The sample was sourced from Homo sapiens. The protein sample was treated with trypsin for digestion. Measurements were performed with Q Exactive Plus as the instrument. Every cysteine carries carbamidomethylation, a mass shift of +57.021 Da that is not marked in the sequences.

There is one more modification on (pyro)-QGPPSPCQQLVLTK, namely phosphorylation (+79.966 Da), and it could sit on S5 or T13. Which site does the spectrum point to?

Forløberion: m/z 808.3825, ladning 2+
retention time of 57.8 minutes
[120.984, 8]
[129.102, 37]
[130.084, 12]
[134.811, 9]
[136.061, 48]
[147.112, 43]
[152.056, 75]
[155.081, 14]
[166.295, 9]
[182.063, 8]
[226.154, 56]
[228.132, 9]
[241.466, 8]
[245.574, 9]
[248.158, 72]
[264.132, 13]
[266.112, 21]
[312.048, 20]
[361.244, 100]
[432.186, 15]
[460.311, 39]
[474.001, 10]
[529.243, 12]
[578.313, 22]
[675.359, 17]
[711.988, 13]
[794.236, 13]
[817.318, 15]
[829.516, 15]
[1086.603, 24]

The modified site is S5, giving (pyro)-QGPPS(ph)PCQQLVLTK. Putting the modification on S5 matches y2 at 248.158, y3 at 361.244 and y4 at 460.311; putting it on T13 does not.

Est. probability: 0.99
Fragment matches: 147.11 (y1 +K), 248.16 (y2 +T), 361.24 (y3 +L), 460.31 (y4 +V), 829.52 (y7 +QQL), 1086.60 (y9 +PC), 266.11 (b3 +(pyro)-QGP), 129.10 (y1-H2O), 130.08 (y1-NH3), 578.31 (y10-H3PO4²⁺), 675.36 (y12-H3PO4²⁺), 432.19 (b5-H3PO4), 529.24 (b6-H3PO4), 817.32 (b8-H3PO4), 155.08 (internal-GP)